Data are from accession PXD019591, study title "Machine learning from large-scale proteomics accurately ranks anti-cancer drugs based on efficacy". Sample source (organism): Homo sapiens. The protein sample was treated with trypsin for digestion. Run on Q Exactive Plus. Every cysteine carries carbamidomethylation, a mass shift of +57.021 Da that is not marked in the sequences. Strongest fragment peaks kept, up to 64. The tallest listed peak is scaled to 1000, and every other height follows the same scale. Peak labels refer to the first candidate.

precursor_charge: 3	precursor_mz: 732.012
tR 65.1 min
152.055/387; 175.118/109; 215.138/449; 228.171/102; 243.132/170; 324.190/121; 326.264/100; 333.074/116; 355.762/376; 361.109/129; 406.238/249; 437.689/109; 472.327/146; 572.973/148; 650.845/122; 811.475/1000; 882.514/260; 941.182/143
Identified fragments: 175.118 y1 +R; 472.327 y4 +ALL; 811.475 y7 +PNQ; 406.238 y7^2+; 882.514 y8 +A; 243.132 b2 +EL; 324.190 b3-18; 215.138 a2
Top candidate: ELVEPLT[Phospho]PS[Phospho]GEAPNQALLR
Chance of being right: 90%
Alternatives: n/a
Modified residues: phosphorylation on T7 and phosphorylation on S9; Formula: C89H150N24O36P2; Share of listed intensity explained: 59%; Bond coverage: 5 of 18; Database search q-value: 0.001; Taxon: Homo sapiens; Measured neutral mass: 2193.014 Da